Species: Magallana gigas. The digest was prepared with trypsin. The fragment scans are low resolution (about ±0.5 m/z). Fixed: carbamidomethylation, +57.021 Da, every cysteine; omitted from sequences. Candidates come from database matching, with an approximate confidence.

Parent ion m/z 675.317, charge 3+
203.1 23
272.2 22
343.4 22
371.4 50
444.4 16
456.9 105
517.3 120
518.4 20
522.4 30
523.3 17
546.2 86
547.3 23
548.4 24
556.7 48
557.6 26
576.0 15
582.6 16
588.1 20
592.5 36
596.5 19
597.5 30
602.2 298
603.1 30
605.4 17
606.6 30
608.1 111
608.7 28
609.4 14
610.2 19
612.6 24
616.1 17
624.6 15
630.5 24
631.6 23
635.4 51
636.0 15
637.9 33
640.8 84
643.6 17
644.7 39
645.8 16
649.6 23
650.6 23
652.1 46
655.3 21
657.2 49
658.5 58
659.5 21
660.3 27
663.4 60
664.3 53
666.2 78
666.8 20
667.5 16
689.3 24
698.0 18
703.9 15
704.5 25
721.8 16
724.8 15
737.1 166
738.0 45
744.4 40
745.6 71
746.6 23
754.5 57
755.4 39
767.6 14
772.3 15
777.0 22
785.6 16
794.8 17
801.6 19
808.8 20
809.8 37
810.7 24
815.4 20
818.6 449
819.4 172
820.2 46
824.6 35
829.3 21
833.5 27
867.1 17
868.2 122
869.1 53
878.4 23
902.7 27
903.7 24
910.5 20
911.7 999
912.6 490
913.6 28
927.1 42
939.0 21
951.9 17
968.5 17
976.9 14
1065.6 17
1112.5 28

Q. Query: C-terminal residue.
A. Lysine, i.e. K.

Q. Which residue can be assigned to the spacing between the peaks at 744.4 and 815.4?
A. The interval measures 71.0 and matches alanine (A), residue mass 71.0.

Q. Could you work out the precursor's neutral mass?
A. 2022.929 Da. Working: subtract the proton mass 1.00728 from the m/z, then multiply by 3.

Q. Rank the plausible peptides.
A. AMSVYCERDPANIPWSK
Reliability: almost certain

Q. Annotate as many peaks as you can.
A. b2 203.1; y8^2+ 456.9; y4 517.3; y4 isotope 518.4; y13^3+ 546.2; y10^2+ 592.5; y15-H2O^3+ 602.2; y15^3+ 608.1; y5 630.5; b11^2+ 640.8; y12^2+ 737.1; y6 744.4; b13^2+ 754.5; y7 815.4; y13^2+ 818.6; y14^2+ 868.2; y15^2+ 911.7; b9 1112.5

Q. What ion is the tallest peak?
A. Ion: y15^2+. m/z: 911.7. Corresponds to the last 15 residues (SVYCERDPANIPWSK), charge 2+.

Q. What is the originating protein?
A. Glyceraldehyde-3-phosphate dehydrogenase (CGI_10010974, K1Q350), residues 71 to 87; it is shared, with other genes numbering 3.

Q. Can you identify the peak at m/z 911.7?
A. The identity of the m/z 911.7 peak is y15^2+: the last 15 residues (SVYCERDPANIPWSK), charge 2+.

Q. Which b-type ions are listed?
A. b2, b9, b11 and b13.